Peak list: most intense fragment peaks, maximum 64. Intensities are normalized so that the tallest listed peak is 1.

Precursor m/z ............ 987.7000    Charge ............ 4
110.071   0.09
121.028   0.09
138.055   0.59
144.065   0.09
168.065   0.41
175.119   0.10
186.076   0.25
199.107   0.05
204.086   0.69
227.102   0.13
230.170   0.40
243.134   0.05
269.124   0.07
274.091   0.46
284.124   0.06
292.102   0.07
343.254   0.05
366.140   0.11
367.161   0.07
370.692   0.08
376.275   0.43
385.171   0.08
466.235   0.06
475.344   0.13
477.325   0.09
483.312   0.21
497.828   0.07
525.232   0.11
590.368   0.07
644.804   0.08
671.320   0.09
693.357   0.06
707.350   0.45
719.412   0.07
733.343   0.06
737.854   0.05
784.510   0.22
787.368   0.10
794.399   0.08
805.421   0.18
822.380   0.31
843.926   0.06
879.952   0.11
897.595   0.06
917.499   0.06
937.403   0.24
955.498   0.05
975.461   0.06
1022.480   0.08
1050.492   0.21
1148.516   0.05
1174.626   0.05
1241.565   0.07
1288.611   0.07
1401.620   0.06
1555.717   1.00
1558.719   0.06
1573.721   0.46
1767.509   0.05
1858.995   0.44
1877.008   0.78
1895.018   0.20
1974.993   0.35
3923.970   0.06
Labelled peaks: 175.119 (y(1)); 707.350 (y(6)); 822.380 (y(7)); 937.403 (y(8)); 1050.492 (y(9)); 1573.721 (y(16)); 787.368 (y(16)^2+); 343.254 (b(1)); 1555.717 (y(16)-H2O); 483.312 (b(3)-H3PO4); 269.124 (int. PGGG); 284.124 (int. PEG); 385.171 (int. PEGT); 230.170 (whole tag)
Suggested sequence: [+229.1629]-LAS[+79.9663]PS[+79.9663]GSTSSGLEVVAPEGTSAPGGGPGTLDDSATIC[+57.0215]R
How sure: unlikely
Other contenders: [+229.1629]-LAS[+79.9663]PSGSTSSGLEVVAPEGTS[+79.9663]APGGGPGTLDDSATIC[+57.0215]R (unlikely); [+229.1629]-LAS[+79.9663]PSGSTSSGLEVVAPEGT[+79.9663]SAPGGGPGTLDDSATIC[+57.0215]R (unlikely); [+229.1629]-LAS[+79.9663]PSGS[+79.9663]TSSGLEVVAPEGTSAPGGGPGTLDDSATIC[+57.0215]R (unlikely)
The doubt is over which residue is modified.
Precursor neutral mass: 3946.771 Da

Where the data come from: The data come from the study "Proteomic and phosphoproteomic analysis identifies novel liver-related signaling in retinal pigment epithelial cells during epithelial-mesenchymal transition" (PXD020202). Material from Homo sapiens was analysed. Experimental condition: strain: hiPSC-derived retinal pigment epithelium (from IMR-90 fibroblast iPSCs); material: cells. Proteins were digested with trypsin. Instrument used: Q Exactive. Where isotope peaks gave a fragment's charge, it was converted to its singly charged m/z.